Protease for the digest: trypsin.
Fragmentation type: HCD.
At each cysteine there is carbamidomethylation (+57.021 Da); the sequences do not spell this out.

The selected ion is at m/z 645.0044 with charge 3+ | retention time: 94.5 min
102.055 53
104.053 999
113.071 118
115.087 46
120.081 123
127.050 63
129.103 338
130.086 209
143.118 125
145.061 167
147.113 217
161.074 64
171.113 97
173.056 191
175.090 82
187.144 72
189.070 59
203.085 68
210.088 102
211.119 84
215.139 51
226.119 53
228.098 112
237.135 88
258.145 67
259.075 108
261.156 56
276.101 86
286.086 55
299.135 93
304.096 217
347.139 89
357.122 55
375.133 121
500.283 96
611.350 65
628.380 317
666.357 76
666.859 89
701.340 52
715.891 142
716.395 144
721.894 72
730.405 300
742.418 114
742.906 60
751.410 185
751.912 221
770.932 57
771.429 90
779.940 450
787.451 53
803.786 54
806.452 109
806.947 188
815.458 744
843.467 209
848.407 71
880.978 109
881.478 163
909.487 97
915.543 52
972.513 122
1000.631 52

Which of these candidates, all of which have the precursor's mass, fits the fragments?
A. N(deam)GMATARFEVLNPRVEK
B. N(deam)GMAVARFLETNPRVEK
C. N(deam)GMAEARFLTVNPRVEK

B, peptide N(deam)GMAVARFLETNPRVEK.

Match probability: 0.99
Annotated peaks: 102.055 E immonium | 104.053 M immonium | 120.081 F immonium | 129.103 y(1)-H2O | 130.086 y(1)-NH3 | 143.118 int(AV-CO) | 145.061 a(2) | 147.113 y(1) | 161.074 int(GM-CO) | 171.113 int(AV) | 173.056 b(2) | 175.090 int(MA-CO) | 189.070 int(GM) | 203.085 int(MA) | 258.145 y(2)-H2O | 276.101 a(3) | 286.086 b(3)-H2O | 304.096 b(3) | 347.139 a(4) | 357.122 b(4)-H2O | 375.133 b(4) | 611.350 y(5)-NH3 | 628.380 y(5) | 701.340 b(7) | 721.894 y(12)-NH3++ | 730.405 y(12)++ | 742.418 y(6) | 770.932 y(13)-H2O++ | 771.429 y(13)-NH3++ | 779.940 y(13)++ | 806.452 y(14)-H2O++ | 806.947 y(14)-NH3++ | 815.458 y(14)++ | 843.467 y(7) | 848.407 b(8) | 880.978 y(15)++ | 881.478 y(15)++ iso1 | 909.487 y(16)++ | 972.513 y(8)